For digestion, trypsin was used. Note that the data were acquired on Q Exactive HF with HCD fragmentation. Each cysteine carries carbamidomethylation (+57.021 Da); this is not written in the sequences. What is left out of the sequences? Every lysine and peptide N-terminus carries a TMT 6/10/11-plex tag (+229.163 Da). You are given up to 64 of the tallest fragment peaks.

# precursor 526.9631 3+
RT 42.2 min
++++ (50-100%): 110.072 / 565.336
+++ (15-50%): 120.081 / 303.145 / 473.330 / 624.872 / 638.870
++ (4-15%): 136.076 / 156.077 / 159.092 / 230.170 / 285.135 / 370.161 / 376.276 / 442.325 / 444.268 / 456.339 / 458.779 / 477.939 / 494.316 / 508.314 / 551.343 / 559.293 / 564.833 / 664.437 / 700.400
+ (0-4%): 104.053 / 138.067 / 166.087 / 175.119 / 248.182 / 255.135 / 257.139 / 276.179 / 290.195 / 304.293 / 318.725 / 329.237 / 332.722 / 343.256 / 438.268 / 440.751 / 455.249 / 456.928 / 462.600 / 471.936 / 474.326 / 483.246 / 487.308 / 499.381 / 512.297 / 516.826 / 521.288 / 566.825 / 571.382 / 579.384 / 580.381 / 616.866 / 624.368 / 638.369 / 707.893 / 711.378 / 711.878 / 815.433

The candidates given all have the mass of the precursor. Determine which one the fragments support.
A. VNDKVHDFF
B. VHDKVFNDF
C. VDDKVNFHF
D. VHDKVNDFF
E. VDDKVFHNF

Final answer: C, VDDKVNFHF. Matched b and y ion counts: 2 for A, 2 for B, 9 for C, 2 for D and 6 for E.

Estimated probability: 99%
Ion assignments: [(110.072, "immonium H"), (565.336, "b6++"), (638.870, "b7++"), (120.081, "immonium F"), (303.145, "y2+"), (458.779, "b4++"), (508.314, "b5++"), (230.170, "cleaved tag"), (559.293, "b3+"), (285.135, "y2-H2O+"), (444.268, "b2+"), (329.237, "b1+"), (166.087, "y1+"), (571.382, "int. KVN"), (521.288, "parent-NH3+++")]